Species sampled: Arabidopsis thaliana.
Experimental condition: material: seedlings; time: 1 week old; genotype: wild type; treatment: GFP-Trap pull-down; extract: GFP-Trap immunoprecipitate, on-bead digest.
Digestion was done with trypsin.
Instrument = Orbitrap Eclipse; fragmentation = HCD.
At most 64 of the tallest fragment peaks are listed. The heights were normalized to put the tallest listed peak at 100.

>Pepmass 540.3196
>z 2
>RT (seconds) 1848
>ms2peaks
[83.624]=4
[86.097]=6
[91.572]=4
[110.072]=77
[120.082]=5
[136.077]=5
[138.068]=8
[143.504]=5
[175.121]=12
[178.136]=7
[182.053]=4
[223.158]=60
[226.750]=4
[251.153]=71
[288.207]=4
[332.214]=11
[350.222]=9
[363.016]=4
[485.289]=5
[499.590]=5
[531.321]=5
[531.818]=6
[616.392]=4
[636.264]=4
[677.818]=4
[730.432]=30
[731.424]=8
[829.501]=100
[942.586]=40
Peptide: HLVNTNILR (confidence 99%)
Formula: C47H82N16O13
Calculated monoisotopic mass: 1078.6247 Da
Precursor error: -0.1 ppm
Explained intensity: 85%
Backbone bonds with an ion: 6 of 8
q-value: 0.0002
Neutral mass: 1078.625 Da
Order taken from the database: T5-I7
Identified fragments: y7 at 829.501, immonium H at 110.072, b2 at 251.153, a2 at 223.158, y8 at 942.586, y6 at 730.432, y1 at 175.121, b3-H2O at 332.214, b3 at 350.222, immonium L/I at 86.097, p-NH3(2+) at 531.818, p-H2O(2+) at 531.321, y5 at 616.392, y2 at 288.207